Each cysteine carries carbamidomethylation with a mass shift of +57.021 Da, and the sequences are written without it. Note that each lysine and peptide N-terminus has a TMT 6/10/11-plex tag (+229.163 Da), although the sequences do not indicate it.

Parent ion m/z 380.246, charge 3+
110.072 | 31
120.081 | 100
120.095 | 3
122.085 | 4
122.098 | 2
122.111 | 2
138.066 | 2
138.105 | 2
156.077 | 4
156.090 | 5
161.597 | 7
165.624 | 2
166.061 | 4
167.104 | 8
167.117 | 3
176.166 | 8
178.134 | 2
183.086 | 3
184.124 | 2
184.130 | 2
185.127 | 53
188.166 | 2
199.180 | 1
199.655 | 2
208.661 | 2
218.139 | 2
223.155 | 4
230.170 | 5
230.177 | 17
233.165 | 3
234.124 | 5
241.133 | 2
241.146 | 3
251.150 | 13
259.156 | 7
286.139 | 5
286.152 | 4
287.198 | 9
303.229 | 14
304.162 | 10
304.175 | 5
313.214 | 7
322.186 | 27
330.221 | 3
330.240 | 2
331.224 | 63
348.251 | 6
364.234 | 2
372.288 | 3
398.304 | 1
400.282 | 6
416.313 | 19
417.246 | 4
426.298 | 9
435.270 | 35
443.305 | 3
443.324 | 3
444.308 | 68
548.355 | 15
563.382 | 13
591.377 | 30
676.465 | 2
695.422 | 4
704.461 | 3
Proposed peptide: TLFILFR
Chance of being right: 0.90
Also possible: none
Mods: only the fixed ones
Chemical formula: C54[13C]4H92N11[15N]O11
Monoisotopic mass: 1137.7113 Da
Bonds covered: 4 of 6
From protein: Zinc finger CCHC domain-containing protein 3 (ZCCHC3, Q9NUD5)
Residues: 254-260
Order not fixed by the main ion series: T1-L2, F6-R7
Annotated peaks: [(120.081, "imm(F)"), (435.270, "y3"), (591.377, "b3"), (322.186, "y2"), (548.355, "y4"), (563.382, "a3"), (161.597, "y2++"), (230.170, "cleaved tag"), (304.175, "y2-H2O"), (695.422, "y5"), (704.461, "b4"), (218.139, "y3++")]

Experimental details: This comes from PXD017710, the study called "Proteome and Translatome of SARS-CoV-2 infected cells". Sample organism: Homo sapiens. Experimental condition: run type: fraction series; material: cells; fraction: 8. Digestion of the proteins employed trypsin. For these measurements the instrument was Q Exactive HF and fragmentation was done by HCD.